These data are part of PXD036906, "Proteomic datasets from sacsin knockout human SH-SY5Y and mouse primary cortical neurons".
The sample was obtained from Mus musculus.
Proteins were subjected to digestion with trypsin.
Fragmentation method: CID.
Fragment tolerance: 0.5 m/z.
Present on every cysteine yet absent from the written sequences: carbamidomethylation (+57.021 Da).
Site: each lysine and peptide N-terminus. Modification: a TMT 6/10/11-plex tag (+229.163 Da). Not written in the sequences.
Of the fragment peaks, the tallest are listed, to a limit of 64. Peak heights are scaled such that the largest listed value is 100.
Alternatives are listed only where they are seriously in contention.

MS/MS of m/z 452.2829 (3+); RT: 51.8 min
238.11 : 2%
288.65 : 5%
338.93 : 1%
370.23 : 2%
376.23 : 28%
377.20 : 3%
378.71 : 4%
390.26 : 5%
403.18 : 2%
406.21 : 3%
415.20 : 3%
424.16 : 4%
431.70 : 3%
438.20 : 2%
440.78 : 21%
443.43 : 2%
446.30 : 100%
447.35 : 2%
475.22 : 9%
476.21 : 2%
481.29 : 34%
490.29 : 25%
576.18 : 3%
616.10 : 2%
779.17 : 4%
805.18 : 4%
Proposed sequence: SVSLYTVK [0.98]
Modifications: only the fixed ones
Elemental formula: C57[13C]8H109N11[15N]2O17
Bonds covered: 4 of 7
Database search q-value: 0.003
Protein: Neurolysin, mitochondrial (Nln, Q91YP2)
Location: 417-424
Species: Mus musculus
Measured neutral mass: 1353.827 Da
Order taken from the database: S1-L4
Annotation: y1 +K (376.23); y2 +V (475.22); y3 +T (576.18); y3++ (288.65); b4 (616.10); b5 +Y (779.17); b5++ (390.26); b6++ +T (440.78); b7++ +V (490.29); b6-H2O++ (431.70); b7-H2O++ (481.29); p-H2O+++ (446.30); y1 isotope (377.20); y2 isotope (476.21)